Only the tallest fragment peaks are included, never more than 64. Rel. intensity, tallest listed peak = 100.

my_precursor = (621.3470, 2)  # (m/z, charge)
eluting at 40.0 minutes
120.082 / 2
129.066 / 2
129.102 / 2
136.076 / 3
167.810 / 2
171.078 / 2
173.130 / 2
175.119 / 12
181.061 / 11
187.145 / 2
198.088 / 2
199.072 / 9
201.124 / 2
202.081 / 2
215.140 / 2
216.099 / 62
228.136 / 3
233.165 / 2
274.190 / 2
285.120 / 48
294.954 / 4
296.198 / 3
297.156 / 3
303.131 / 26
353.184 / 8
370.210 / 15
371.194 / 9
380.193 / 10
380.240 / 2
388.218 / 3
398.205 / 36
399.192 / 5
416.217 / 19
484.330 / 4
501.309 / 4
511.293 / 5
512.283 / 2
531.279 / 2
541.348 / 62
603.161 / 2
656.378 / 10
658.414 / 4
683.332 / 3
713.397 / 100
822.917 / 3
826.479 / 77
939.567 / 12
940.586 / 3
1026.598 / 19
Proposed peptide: TNSIIGDGPIVR
Assignment confidence: confident
Calculated mass: 1240.6776 Da; Precursor mass error: +1.5 ppm; Bond coverage: 9 of 11; Protein: Receptor-type tyrosine-protein phosphatase U (PTPRU, Q92729); Position in protein: 308-319; Order not fixed by the main ion series: T1-N2, P9-I10
Peak annotations: 713.397 [y7]; 826.479 [y8]; 216.099 [b2]; 541.348 [y5]; 285.120 [b3-H2O]; 398.205 [b4-H2O]; 303.131 [b3]; 1026.598 [y10]; 416.217 [b4]; 175.119 [y1]; 939.567 [y9]; 656.378 [y6]; 199.072 [b2-NH3]; 399.192 [b4-NH3]; 511.293 [b5-H2O]; 484.330 [y4]; 388.218 [a4]; 683.332 [b7-H2O]; 201.124 [int SI]; 274.190 [y2]; 202.081 [int NS]; 198.088 [b2-H2O]; 173.130 [int SI-CO]

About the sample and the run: The sample derives from Homo sapiens. Precursor fragmentation: HCD.